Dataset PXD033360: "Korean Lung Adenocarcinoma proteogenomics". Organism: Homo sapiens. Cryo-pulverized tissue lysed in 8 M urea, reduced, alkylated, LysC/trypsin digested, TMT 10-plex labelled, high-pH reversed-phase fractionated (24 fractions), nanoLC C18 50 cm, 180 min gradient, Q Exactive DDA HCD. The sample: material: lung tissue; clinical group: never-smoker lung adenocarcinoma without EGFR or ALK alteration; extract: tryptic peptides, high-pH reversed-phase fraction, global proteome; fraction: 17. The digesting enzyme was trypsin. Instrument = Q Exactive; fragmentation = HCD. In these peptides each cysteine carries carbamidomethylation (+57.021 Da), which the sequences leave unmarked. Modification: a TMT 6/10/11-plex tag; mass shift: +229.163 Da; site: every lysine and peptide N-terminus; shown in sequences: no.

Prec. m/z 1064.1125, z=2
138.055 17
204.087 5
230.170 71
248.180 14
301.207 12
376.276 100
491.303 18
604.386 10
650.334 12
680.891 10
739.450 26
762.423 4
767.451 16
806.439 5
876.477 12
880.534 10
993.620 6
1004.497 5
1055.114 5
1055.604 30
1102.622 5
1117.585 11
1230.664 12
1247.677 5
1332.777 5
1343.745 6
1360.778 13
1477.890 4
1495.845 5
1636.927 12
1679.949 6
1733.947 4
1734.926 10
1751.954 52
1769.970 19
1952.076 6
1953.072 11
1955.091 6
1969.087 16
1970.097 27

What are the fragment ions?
[(376.276, "y1 +K"), (491.303, "y2 +D"), (604.386, "y3 +L"), (767.451, "y4 +Y"), (880.534, "y5 +I"), (993.620, "y6 +I"), (1477.890, "y10"), (739.450, "y10^2+"), (1679.949, "y12 +SD"), (301.207, "b1 +A"), (650.334, "b4 +FSD"), (806.439, "b5 +R"), (1360.778, "b10"), (680.891, "b10^2+"), (762.423, "b11^2+ +Y"), (1636.927, "b12 +L"), (1751.954, "b13 +D"), (876.477, "b13^2+"), (1004.497, "b7-17"), (1117.585, "b8-17"), (1230.664, "b9-17"), (1343.745, "b10-17"), (1733.947, "b13-18"), (1734.926, "b13-17"), (1332.777, "a10"), (1055.114, "prec-18^2+"), (1055.604, "prec-17^2+"), (230.170, "tag ion")]

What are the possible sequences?
AFSDRNTLIIYLDK 99%

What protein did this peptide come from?
Complement C3 (C3, P01024), residues 1437 to 1450.

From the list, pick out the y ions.
y1, y2, y3, y4, y5, y6, y10 and y12.